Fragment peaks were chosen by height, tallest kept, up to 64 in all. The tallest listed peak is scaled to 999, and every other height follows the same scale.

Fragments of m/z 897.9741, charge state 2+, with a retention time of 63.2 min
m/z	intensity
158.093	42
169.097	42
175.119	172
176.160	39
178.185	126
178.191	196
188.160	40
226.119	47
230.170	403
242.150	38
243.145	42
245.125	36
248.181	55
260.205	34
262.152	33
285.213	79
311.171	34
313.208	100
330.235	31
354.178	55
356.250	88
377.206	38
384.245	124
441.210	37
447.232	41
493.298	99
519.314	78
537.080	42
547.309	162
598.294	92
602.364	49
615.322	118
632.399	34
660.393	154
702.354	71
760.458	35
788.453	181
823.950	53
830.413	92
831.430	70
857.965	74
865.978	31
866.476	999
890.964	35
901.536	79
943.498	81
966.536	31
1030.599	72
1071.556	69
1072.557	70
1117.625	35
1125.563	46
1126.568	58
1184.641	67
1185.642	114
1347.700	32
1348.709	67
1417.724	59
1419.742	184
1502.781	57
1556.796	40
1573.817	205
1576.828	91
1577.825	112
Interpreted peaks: {"175.119": "y1 +R", "262.152": "y2 +S", "447.232": "y4 +GQ", "615.322": "y6 +PA", "702.354": "y7 +S", "830.413": "y8 +Q", "943.498": "y9 +I", "1071.556": "y10 +Q", "1184.641": "y11 +L", "1347.700": "y12 +Y", "377.206": "b1 +[TMT6plex]-M[Oxidation]", "1348.709": "b10", "158.093": "y1-NH3", "245.125": "y2-NH3", "598.294": "y6-NH3", "384.245": "b2-CH4SO", "547.309": "b3-CH4SO", "660.393": "b4-CH4SO", "788.453": "b5-CH4SO", "901.536": "b6-CH4SO", "865.978": "prec-CH4SO++", "230.170": "whole tag", "1072.557": "y10 iso1"}
ID: [TMT6plex]-M[Oxidation]AYLQIQSPAGQSR
Chance of being right: 0.99
PTMs: a TMT 6/10/11-plex tag on the N-terminus and oxidation on M1 | Chemical formula: C74[13C]4H128N21[15N]O24S | Theoretical neutral mass: 1793.9297 Da | Precursor mass error: +2.2 ppm | Intensity explained: 38% | Backbone bonds with an ion: 11 of 13 | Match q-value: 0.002 | Source protein: Cathepsin G (CTSG, P08311) | Species: Homo sapiens | Observed mass: 1793.934 Da | Peptide ends: one end was not made by the enzyme | Order not fixed by the main ion series: P9-A10, G11-Q12

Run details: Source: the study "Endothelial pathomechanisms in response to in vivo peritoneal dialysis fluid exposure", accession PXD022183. The sample analysed here came from Homo sapiens. The digesting enzyme was trypsin. The instrument in this experiment was Q Exactive; ions were fragmented by HCD.